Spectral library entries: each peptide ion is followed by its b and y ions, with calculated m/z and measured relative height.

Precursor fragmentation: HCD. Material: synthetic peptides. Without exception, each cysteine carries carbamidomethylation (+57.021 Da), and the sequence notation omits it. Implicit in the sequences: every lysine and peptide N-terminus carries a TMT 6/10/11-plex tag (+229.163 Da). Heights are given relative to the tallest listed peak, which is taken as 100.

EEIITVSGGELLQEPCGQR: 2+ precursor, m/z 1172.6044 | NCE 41
175.1190 13 y1
303.1775 2 y2
359.2128 32 b1
360.1990 7 y3
488.2554 100 b2
520.2296 1 y4
601.3395 44 b3
617.2824 35 y5
714.4235 20 b4
746.3250 2 y6
815.4712 12 b5
874.3836 3 y7
914.5396 4 b6
987.4677 3 y8
1001.5717 2 b7
1100.5518 3 y9
1244.6571 3 b10
1343.6372 1 y12
1430.6693 2 y13
1630.7854 1 y15

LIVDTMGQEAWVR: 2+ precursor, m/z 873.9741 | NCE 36
175.1190 67 y1
274.1874 7 y2
343.2543 100 b1
456.3383 53 b2
460.2667 7 y3
531.3038 33 y4
555.4067 19 b3
660.3464 5 y5
670.4337 47 b4
771.4814 21 b5
845.4265 12 y7
902.5219 12 b6
959.5433 9 b7
976.4669 5 y8
1077.5146 42 y9
1087.6019 5 b8
1192.5415 14 y10
1216.6445 7 b9
1287.6816 7 b10
1291.6100 14 y11
1404.6940 14 y12

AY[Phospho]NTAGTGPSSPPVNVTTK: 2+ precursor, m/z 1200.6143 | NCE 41
301.2073 99 b1
376.2757 100 y1
477.3234 81 y2
544.2370 46 b2
578.3711 92 y3
658.2799 78 b3
677.4395 39 y4
759.3276 56 b4
791.4824 55 y5
830.3647 42 b5
887.3862 41 b6
890.5508 11 y6
987.6036 36 y7
988.4338 9 b7
1045.4553 25 b8
1084.6564 95 y8
1355.7732 9 y11